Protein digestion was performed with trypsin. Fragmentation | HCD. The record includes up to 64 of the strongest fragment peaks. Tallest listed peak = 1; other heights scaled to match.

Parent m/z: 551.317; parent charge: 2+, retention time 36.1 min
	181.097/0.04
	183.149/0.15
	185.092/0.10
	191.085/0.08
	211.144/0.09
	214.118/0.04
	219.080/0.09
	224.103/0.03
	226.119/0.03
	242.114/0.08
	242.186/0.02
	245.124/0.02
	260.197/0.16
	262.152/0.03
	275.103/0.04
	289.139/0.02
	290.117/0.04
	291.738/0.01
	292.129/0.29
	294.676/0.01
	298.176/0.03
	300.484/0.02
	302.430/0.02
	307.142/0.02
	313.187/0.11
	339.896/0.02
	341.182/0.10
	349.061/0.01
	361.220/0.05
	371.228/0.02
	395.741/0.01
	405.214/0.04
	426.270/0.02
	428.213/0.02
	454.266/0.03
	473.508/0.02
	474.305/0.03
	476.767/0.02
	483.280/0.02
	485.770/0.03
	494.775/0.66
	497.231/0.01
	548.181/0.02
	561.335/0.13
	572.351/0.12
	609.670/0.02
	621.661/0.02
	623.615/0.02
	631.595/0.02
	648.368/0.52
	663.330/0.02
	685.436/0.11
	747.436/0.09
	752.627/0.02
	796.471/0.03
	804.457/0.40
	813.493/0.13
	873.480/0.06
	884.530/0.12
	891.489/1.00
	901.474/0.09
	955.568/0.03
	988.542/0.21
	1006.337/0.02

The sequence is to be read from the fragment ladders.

The neutral mass calculated from the precursor m/z 551.317 and charge 2+ is 1100.619 Da.

Beginning at water plus a proton (19.018), read the y ions from the C-terminus:
y2 262.152: +243.134 = perhaps D + K, or R + S (order unknown)
y3 361.220: +99.068 = V
y4 474.305: +113.085 = L/I
y5 561.335: +87.030 = S
y6 648.368: +87.033 = S
y7 747.436: +99.068 = V
y8 804.457: +57.021 = G
y9 891.489: +87.032 = S
y10 988.542: +97.053 = P
Step from the final y ion to the whole peptide (MH+): 113.08 = L/I

b ladder (N-terminus first), start = proton (1.007):
b2 211.144: +210.137 = perhaps L/I + P (order unknown)
b3 298.176: +87.032 = S
b ion 454.266: +156.090 = perhaps R, or G + V (order unknown)

Partial sequence: LPSGVSSLV<243.134>. Read L as L or I.

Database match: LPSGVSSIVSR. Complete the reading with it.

SR accounts for the 243.134 gap (calc. 243.133).
Calculated mass 1100.619 Da; observed 1100.619 Da.

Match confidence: high
Peak assignments: y(9) (891.489) | y(10)^2 (494.775) | y(6) (648.368) | y(8) (804.457) | y(10) (988.542) | a(2) (183.149) | y(5) (561.335) | int PS (185.092) | int PSGV (341.182) | y(7) (747.436) | b(2) (211.144) | int PSG (242.114) | y(9)-18 (873.480) | y(3) (361.220) | y(2) (262.152) | int PSG-18 (224.103) | y(10)-18^2 (485.770) | y(4) (474.305) | b(5) (454.266) | b(3) (298.176) | int PSGVS (428.213) | a(5) (426.270) | y(2)-17 (245.124)